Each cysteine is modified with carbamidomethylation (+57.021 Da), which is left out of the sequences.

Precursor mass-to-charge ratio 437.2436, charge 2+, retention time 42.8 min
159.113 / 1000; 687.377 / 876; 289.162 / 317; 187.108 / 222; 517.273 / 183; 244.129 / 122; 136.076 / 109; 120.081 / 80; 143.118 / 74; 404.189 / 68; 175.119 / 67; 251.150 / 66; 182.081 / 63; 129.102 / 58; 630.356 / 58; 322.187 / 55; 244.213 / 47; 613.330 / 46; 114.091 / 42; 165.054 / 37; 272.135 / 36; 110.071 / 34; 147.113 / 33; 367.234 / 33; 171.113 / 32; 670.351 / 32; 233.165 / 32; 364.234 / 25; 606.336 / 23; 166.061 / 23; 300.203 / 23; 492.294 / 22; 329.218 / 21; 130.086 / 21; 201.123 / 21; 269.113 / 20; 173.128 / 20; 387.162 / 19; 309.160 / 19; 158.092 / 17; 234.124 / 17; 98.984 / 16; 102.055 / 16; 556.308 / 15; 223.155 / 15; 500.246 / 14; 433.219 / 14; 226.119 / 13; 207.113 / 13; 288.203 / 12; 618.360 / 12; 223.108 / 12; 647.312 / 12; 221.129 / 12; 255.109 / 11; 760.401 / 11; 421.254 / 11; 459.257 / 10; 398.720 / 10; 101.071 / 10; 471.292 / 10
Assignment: SVGLLDNR, probability 99%
Molecular formula: C36H64N12O13
Monoisotopic mass: 872.4716 Da
Intensity explained: 73%
Bonds covered: 6 of 7
Precursor neutral mass: 872.473 Da
Order taken from the database: S1-V2
Ion assignments:
m/z 159.113: a2+
m/z 687.377: y6+
m/z 289.162: y2+
m/z 187.108: b2+
m/z 517.273: y4+
m/z 244.129: b3+
m/z 143.118: internal-GL-CO
m/z 404.189: y3+
m/z 175.119: y1+
m/z 630.356: y5+
m/z 613.330: y5-NH3+
m/z 272.135: y2-NH3+
m/z 171.113: internal-GL
m/z 670.351: y6-NH3+
m/z 387.162: y3-NH3+
m/z 158.092: y1-NH3+
m/z 500.246: y4-NH3+
m/z 226.119: b3-H2O+

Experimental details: Source organism: Entamoeba histolytica HM-1:IMSS. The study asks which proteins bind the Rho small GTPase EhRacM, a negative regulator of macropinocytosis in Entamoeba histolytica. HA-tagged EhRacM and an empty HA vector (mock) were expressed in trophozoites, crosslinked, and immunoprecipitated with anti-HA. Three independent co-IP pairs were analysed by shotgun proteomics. Recorded for this sample: strain: HM-1:IMSS; material: trophozoites; genotype: empty vector (pEhEx-HA mock); treatment: DSP crosslinking; medium: BIS medium; extract: anti-HA co-immunoprecipitation eluate. The proteins had been digested by trypsin. MS used: Orbitrap Fusion Lumos.